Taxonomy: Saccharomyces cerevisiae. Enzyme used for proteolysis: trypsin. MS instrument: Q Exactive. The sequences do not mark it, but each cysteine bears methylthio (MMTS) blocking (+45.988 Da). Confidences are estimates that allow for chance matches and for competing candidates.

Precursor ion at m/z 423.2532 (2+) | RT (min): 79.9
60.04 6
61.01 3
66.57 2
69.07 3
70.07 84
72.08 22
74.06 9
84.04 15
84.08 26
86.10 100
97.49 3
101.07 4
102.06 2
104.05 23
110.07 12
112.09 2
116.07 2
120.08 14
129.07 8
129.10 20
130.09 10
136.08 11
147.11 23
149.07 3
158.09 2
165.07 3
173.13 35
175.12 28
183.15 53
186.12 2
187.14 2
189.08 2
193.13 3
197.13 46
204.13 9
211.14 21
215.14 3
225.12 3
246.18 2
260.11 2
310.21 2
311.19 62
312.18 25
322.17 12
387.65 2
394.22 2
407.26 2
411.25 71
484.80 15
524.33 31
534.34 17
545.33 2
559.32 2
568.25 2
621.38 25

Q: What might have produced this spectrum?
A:
- (-17.03)-QIPIVHR	0.99

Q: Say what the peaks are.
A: 86.10: imm L/I, 70.07: imm P, 411.25: y(3), 311.19: y(5)^2+, 183.15: IP-28 internal, 197.13: a(2), 524.33: y(4), 175.12: y(1), 312.18: y(2), 621.38: y(5), 72.08: imm V, 211.14: IP internal, 84.04: a(1), 110.07: imm H, 322.17: b(3), 101.07: imm Q, 225.12: b(2), 158.09: y(1)-17, 394.22: y(3)-17, 310.21: PIV internal, 112.09: imm R-17